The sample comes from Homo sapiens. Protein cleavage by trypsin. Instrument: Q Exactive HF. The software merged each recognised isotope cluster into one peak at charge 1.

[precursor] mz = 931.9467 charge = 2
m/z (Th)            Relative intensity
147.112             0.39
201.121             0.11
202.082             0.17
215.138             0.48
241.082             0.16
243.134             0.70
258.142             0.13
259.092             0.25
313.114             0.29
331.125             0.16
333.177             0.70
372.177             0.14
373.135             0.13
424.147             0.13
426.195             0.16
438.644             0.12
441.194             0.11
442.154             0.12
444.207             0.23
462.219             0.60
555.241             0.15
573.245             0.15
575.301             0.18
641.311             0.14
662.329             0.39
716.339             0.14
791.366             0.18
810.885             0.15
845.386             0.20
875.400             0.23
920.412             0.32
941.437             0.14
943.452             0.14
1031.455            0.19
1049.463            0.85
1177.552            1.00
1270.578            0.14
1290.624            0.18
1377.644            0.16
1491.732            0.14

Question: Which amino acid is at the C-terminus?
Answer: Lysine, i.e. K.

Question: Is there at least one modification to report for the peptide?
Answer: No.

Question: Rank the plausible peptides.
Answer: IEENSLKEEESIEGEK - very high

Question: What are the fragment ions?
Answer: 147.112 [y1] | 201.121 [internal SL] | 202.082 [internal NS] | 215.138 [a2] | 241.082 [internal EE-H2O] | 243.134 [b2] | 258.142 [y2-H2O] | 259.092 [internal EE] | 313.114 [internal ENS-H2O] | 331.125 [internal ENS] | 333.177 [y3] | 372.177 [b3] | 373.135 [internal EEN] | 444.207 [y4-H2O] | 462.219 [y4] | 555.241 [b5-H2O] | 573.245 [b5] | 575.301 [y5] | 662.329 [y6] | 791.366 [y7] | 810.885 [y14++] | 875.400 [y15++] | 920.412 [y8] | 1031.455 [y9-H2O] | 1049.463 [y9] | 1177.552 [y10] | 1270.578 [b11-H2O] | 1290.624 [y11] | 1491.732 [y13]

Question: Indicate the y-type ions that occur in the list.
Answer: y1, y3, y4, y5, y6, y7, y8, y9, y10, y11, y13, y14 and y15.

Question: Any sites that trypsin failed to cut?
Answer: 1, on the C-terminal side of K7.

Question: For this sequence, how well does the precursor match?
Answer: We calculate m/z 931.9469, so the error is -0.2 ppm.